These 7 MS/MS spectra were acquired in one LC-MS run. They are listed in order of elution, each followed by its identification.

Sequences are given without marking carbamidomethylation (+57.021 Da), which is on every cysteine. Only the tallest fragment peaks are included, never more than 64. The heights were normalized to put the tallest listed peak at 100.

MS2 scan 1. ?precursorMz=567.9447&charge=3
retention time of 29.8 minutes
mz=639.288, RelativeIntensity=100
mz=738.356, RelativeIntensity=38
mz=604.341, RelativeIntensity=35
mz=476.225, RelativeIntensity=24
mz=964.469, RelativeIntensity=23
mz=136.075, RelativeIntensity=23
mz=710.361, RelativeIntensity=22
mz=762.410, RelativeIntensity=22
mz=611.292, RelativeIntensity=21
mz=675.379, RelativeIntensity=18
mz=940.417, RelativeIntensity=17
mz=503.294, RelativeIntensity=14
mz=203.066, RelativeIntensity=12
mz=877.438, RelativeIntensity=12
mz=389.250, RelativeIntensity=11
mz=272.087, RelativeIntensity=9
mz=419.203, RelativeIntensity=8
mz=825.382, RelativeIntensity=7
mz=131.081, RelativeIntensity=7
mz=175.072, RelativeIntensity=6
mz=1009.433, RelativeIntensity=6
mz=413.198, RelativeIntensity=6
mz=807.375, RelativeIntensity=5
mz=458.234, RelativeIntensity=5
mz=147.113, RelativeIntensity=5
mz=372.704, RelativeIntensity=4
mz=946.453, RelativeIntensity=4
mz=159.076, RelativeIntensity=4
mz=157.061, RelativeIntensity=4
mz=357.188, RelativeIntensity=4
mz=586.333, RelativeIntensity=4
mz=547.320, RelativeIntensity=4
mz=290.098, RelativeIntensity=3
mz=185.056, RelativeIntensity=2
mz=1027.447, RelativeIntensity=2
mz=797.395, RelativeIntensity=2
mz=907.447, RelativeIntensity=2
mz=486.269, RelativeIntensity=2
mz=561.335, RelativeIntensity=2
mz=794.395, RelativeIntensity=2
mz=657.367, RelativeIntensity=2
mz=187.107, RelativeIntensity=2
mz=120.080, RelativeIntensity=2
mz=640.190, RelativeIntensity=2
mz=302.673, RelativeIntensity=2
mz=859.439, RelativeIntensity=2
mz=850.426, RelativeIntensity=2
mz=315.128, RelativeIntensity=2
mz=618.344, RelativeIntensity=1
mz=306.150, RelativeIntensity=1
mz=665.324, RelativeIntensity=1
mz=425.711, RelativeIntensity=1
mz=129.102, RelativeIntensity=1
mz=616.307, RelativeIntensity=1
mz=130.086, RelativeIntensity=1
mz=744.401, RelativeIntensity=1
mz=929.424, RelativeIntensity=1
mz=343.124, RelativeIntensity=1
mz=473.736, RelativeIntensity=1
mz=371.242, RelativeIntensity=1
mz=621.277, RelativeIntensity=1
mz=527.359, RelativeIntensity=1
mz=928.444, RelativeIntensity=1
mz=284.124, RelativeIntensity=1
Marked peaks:
  120.080 Imm-F
  129.102 y1-H2O
  130.086 y1-NH3
  131.081 internal-SA-CO
  136.075 Imm-Y
  147.113 y1
  159.076 internal-SA
  175.072 internal-SD-CO
  185.056 internal-SD-H2O
  187.107 internal-VS
  203.066 internal-SD
  272.087 internal-SDS-H2O
  290.098 internal-SDS
  302.673 y4 2+
  357.188 internal-NK(+114.04)
  371.242 y2-H2O
  372.704 y6-H2O 2+
  389.250 y2
  413.198 b7 2+
  419.203 b3
  458.234 internal-TNK(+114.04)
  473.736 y8-H2O 2+
  476.225 b4
  486.269 y3-NH3
  503.294 y3
  586.333 y4-H2O
  604.341 y4
  611.292 a5
  621.277 b5-H2O
  639.288 b5
  657.367 y5-H2O
  675.379 y5
  710.361 a6
  738.356 b6
  744.401 y6-H2O
  762.410 y6
  797.395 a7
  807.375 b7-H2O
  825.382 b7
  877.438 y7
  940.417 b8
  946.453 y8-H2O
  964.469 y8
  1009.433 b9-H2O
  1027.447 b9
ID: RFDGYVSDSATNK(+114.04)K
Est. probability: 0.99
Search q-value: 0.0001

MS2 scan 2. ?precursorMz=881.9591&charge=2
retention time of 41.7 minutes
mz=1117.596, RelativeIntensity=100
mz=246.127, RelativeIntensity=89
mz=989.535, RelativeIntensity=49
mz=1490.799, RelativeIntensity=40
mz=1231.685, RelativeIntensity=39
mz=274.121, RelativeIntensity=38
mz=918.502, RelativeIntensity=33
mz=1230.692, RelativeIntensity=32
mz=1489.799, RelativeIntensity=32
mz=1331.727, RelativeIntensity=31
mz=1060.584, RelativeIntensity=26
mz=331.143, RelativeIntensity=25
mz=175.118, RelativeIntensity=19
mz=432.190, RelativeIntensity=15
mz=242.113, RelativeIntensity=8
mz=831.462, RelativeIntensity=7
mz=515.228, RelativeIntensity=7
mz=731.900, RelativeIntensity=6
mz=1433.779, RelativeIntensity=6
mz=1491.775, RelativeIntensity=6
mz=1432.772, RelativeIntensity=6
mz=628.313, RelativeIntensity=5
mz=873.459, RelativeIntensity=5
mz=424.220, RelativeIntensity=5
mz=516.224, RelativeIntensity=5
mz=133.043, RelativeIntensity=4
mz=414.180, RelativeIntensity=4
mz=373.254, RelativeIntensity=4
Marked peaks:
  133.043 a1
  175.118 y1
  246.127 a2
  274.121 b2
  331.143 b3
  373.254 y3
  414.180 b4-H2O
  432.190 b4
  515.228 b5-H2O
  628.313 b6-H2O
  831.462 y6
  873.459 prec-NH3 2+
  918.502 y7
  989.535 y8
  1060.584 y9
  1117.596 y10
  1230.692 y11
  1231.685 y11 M+1
  1331.727 y12
  1432.772 y13
  1433.779 y13 M+1
  1489.799 y14
  1490.799 y14 M+1
ID: CIGTTLGAASSK(+114.04)EVVR
Est. probability: 0.99
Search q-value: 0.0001

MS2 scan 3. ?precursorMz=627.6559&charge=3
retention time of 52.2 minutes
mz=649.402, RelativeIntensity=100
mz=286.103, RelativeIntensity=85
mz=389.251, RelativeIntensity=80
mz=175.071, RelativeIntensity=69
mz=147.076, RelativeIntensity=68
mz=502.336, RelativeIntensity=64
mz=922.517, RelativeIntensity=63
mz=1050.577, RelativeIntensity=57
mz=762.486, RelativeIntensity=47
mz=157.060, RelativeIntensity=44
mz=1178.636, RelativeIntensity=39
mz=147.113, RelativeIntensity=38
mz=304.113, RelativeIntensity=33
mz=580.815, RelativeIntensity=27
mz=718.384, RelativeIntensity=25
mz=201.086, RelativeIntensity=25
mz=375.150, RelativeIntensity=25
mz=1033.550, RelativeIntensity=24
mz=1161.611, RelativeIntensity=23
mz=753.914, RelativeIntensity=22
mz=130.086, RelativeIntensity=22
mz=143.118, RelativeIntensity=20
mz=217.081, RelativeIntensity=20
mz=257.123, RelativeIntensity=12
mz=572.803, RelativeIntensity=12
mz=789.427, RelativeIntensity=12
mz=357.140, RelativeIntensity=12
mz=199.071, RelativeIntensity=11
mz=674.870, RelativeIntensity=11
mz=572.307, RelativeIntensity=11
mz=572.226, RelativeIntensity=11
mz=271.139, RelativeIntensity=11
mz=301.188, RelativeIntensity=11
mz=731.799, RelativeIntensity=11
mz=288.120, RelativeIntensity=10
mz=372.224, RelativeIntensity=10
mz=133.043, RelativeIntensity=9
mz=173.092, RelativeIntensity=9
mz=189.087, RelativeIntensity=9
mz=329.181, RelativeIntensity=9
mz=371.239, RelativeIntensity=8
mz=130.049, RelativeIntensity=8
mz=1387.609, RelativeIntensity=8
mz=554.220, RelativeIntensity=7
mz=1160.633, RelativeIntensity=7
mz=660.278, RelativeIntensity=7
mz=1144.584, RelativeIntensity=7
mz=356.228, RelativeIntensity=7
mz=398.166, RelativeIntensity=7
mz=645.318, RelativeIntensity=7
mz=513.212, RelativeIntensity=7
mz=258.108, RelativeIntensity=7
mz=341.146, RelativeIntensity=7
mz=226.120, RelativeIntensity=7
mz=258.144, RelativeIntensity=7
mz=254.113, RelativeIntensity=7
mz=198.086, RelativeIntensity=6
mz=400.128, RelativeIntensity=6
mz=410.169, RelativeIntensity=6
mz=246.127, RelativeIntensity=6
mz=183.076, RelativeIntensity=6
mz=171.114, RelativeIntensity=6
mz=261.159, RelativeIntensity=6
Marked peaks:
  130.086 y1-NH3
  133.043 Imm-C(cam)
  143.118 internal-GI-CO
  147.076 a2
  147.113 y1
  157.060 b2-H2O
  171.114 internal-GI
  173.092 internal-EA-CO
  175.071 b2
  183.076 internal-EA-H2O
  189.087 internal-SE-CO
  199.071 internal-SE-H2O
  201.086 internal-EA
  217.081 internal-SE
  257.123 internal-QQ
  258.144 internal-SGI
  261.159 internal-LF
  286.103 b3-H2O
  288.120 internal-SEA
  304.113 b3
  329.181 internal-ASGI
  356.228 internal-LK(+114.04)
  357.140 b4-H2O
  371.239 y2-H2O
  372.224 y2-NH3
  375.150 b4
  389.251 y2
  502.336 y3
  572.226 b7-H2O
  649.402 y4
  674.870 y10 2+
  718.384 y11 2+
  753.914 y12 2+
  762.486 y5
  789.427 y13 2+
  922.517 y6
  1033.550 y7-NH3
  1050.577 y7
  1161.611 y8-NH3
  1178.636 y8
ID: SSEAASGIQQCLFLK(+114.04)K
Est. probability: 0.99
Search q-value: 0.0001

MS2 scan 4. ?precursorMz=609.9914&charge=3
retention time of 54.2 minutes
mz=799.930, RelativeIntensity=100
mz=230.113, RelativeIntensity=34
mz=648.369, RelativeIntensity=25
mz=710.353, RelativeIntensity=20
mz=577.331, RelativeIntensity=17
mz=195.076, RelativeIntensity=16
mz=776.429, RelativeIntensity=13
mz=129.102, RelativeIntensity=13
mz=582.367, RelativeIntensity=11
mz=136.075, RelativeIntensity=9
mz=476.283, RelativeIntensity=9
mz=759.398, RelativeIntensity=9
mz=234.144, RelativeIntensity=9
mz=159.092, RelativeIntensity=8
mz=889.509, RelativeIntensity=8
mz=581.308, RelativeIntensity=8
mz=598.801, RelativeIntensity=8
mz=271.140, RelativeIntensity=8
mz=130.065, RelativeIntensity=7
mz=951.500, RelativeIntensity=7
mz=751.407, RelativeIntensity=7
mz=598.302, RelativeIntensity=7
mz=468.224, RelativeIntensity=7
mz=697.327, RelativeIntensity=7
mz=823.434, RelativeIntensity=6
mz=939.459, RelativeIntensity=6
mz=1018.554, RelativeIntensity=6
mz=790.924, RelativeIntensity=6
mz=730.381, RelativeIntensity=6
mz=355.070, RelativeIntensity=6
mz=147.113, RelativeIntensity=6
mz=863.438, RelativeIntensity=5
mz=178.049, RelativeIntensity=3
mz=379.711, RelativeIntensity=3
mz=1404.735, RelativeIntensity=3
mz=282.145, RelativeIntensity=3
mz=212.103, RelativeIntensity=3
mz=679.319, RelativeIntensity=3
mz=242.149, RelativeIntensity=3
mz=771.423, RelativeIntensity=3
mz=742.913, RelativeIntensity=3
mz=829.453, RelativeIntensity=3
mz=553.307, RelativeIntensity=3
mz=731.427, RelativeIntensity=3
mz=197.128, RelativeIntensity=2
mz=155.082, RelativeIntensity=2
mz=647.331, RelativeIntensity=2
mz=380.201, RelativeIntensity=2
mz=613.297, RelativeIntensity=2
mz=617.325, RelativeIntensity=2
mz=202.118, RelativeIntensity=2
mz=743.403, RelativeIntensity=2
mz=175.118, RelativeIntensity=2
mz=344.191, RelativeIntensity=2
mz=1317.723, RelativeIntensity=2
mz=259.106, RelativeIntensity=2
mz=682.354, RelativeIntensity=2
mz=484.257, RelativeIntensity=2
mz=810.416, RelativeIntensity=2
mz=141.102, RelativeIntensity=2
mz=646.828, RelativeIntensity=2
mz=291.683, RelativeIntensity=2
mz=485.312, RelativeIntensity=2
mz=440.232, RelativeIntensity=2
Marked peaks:
  129.102 y1-H2O
  147.113 y1
  159.092 Imm-W
  202.118 a2
  212.103 b2-H2O
  230.113 b2
  234.144 y2
  242.149 internal-LQ
  282.145 internal-PPS
  344.191 internal-TK(+114.04)
  379.711 y6-H2O 2+
  380.201 y6-NH3 2+
  468.224 internal-PPSW
  476.283 y3
  484.257 internal-PSWL
  577.331 y4
  581.308 internal-PPSWL
  613.297 internal-PSWLE
  648.369 y5
  679.319 b6-H2O
  697.327 b6
  710.353 internal-PPSWLE
  751.407 y12 2+
  759.398 y6-NH3
  776.429 y6
  790.924 y13-H2O 2+
  799.930 y13 2+
  810.416 b7
  889.509 y7
  939.459 b8
  1018.554 y8
  1317.723 y10
  1404.735 y11
ID: TQPPSWLELQATK(+114.04)SK
Est. probability: 0.99
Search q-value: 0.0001

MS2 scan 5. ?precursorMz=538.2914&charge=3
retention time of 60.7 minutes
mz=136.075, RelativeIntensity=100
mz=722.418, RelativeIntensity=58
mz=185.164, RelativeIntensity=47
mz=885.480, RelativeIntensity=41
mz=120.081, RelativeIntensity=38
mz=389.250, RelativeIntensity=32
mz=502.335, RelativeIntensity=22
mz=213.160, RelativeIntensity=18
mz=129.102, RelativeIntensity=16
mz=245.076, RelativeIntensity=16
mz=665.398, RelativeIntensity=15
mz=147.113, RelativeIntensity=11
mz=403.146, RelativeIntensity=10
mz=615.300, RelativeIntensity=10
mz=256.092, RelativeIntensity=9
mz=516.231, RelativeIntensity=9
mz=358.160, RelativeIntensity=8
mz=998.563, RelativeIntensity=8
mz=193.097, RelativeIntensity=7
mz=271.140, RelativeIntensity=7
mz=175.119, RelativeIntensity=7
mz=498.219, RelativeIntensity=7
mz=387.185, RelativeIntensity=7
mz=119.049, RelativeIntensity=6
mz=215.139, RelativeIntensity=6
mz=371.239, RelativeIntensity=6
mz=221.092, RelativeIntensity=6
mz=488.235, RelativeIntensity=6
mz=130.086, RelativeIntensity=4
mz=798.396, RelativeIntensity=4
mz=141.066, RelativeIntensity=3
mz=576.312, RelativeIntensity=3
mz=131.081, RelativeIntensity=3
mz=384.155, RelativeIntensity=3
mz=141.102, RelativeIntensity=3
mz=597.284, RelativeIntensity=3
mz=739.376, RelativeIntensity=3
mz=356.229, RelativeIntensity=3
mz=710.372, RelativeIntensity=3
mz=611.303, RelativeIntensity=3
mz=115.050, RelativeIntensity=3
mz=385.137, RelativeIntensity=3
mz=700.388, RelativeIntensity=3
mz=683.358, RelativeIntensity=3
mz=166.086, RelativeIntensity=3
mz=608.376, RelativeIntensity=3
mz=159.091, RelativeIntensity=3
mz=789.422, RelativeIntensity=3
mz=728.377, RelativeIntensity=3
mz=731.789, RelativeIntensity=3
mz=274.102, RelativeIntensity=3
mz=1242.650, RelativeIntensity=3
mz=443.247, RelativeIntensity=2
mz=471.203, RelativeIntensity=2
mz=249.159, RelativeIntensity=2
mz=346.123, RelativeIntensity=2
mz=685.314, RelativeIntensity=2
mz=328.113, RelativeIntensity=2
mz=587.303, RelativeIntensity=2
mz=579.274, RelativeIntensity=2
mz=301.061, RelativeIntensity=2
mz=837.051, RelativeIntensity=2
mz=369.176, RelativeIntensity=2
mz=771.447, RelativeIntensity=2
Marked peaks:
  129.102 y1-H2O
  130.086 y1-NH3
  136.075 Imm-Y
  147.113 y1
  185.164 a2
  193.097 internal-YG-CO
  213.160 b2
  221.092 internal-YG
  245.076 internal-DE
  256.092 internal-GTD-H2O
  274.102 internal-GTD
  328.113 internal-TDE-H2O
  346.123 internal-TDE
  356.229 internal-LK(+114.04)
  358.160 internal-DEL
  371.239 y2-H2O
  384.155 internal-YGY
  387.185 internal-LGTD
  389.250 y2
  403.146 internal-GTDE
  443.247 y6 2+
  502.335 y3
  576.312 internal-GYLK(+114.04)
  587.303 a6
  597.284 b6-H2O
  615.300 b6
  665.398 y4
  700.388 a7
  710.372 b7-H2O
  722.418 y5
  728.377 b7
  885.480 y6
  998.563 y7
ID: VLGTDELYGYLK(+114.04)K
Est. probability: 0.99
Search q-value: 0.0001

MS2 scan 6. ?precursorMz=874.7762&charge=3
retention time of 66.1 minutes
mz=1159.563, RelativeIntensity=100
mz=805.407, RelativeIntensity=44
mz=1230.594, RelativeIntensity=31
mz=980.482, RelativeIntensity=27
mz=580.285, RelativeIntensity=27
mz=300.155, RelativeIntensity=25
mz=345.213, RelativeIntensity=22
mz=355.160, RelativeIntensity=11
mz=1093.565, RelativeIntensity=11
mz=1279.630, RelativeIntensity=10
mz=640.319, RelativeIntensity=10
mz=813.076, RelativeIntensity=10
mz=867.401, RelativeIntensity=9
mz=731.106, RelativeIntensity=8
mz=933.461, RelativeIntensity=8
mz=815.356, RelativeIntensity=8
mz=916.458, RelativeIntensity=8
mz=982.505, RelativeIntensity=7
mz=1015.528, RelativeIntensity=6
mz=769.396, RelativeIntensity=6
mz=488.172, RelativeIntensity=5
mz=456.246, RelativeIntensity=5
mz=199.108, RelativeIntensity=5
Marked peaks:
  199.108 internal-PT
  300.155 internal-IGE
  345.213 y3
  355.160 internal-PEQ
  456.246 y4-H2O
  580.285 y10 2+
  640.319 b10 2+
  805.407 y7
  867.401 b6
  933.461 y8
  980.482 b7
  1093.565 b8
  1159.563 y10
  1230.594 y11
  1279.630 b10
ID: K(+114.04)YM(+15.99)NSLLIGELAPEQPSFEPTK
Est. probability: 0.90
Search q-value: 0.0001

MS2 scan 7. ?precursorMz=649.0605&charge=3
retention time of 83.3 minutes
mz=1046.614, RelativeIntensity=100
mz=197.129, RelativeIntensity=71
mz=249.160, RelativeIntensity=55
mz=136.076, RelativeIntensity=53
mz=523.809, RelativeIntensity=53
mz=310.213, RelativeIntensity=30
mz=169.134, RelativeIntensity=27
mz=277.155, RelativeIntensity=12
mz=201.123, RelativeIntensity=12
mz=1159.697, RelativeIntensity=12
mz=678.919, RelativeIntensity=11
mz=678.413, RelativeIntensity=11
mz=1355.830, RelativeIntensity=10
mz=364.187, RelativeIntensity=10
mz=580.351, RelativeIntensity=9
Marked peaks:
  136.076 Imm-Y
  169.134 internal-PV-CO
  197.129 internal-PV
  201.123 internal-IS
  249.160 a2
  277.155 b2
  310.213 internal-LPV
  364.187 b3
  523.809 y9 2+
  580.351 y10 2+
  678.413 y12 2+
  678.919 y12 2+ M+1
  1046.614 y9
  1159.697 y10
  1355.830 y12
ID: YISLLPVIPVTLHLNPR
Est. probability: 0.90
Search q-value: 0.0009

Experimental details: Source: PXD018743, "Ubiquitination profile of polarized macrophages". The specimen is from Mus musculus. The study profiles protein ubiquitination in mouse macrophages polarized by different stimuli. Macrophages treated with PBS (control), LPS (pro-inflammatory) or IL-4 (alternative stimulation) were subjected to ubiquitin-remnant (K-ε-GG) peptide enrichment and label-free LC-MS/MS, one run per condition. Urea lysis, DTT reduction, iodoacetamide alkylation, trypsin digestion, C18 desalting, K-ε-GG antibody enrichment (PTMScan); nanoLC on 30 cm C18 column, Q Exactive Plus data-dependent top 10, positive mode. Sample details: material: macrophages; treatment: vehicle (PBS); extract: K-ε-GG ubiquitin remnant peptide enrichment. The digest was prepared with trypsin. Fragmentation mode: HCD.